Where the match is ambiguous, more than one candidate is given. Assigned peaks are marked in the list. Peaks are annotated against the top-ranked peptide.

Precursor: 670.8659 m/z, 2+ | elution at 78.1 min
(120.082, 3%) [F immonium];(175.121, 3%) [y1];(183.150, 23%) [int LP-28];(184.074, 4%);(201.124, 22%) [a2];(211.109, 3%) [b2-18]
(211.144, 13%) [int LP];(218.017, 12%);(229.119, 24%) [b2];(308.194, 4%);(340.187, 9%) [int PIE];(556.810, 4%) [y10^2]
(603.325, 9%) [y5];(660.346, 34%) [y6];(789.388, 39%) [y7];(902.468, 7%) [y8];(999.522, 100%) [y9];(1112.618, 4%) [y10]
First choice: EVLPIEGPPSFR (prob. 99%)
Elemental formula: C62H97N15O18 | Calculated mass: 1339.7136 Da | Precursor mass error: +2.7 ppm | Explained intensity: 94% | Bond coverage: 7 of 11 | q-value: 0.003 | Measured neutral mass: 1339.717 Da | Order not fixed by the main ion series: E1-V2, P8-F11

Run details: Sample source (organism): Homo sapiens. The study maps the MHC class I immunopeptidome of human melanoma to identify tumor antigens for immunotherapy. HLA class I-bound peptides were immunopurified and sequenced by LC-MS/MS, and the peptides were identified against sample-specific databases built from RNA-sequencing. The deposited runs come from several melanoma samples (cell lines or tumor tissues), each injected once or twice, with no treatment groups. The sample: extract: MHC class I immunoprecipitated peptides. No digest: the peptides were measured without adding a protease. Measured on orbitrap.